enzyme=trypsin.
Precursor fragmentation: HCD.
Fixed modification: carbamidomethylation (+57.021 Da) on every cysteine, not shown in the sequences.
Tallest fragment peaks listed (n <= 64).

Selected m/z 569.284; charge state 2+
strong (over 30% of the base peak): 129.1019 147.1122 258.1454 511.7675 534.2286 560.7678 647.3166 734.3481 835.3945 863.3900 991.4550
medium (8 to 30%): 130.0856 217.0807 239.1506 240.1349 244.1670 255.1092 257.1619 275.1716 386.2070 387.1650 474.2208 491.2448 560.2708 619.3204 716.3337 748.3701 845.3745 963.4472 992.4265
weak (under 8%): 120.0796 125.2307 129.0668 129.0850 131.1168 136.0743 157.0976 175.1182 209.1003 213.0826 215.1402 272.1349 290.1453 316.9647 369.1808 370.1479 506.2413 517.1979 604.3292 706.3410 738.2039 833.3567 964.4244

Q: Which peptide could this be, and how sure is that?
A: {"DRDFISEQK": 0.99}

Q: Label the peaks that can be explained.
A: 863.3900 [b7], 129.1019 [y1-H2O], 258.1454 [y2-NH3], 647.3166 [b5], 835.3945 [a7], 147.1122 [y1], 511.7675 [y8^2], 560.7678 [prec-NH3^2], 991.4550 [b8], 734.3481 [b6], 534.2286 [b4], 130.0856 [y1-NH3], 257.1619 [y2-H2O], 619.3204 [a5], 716.3337 [b6-H2O], 275.1716 [y2], 491.2448 [y4], 560.2708 [prec-H2O^2], 963.4472 [a8], 217.0807 [int. SE], 387.1650 [b3], 845.3745 [b7-H2O], 386.2070 [y3-H2O], 255.1092 [b2-NH3], 474.2208 [y4-NH3], 272.1349 [b2], 517.1979 [b4-NH3], 604.3292 [y5], 120.0796 [Imm-F]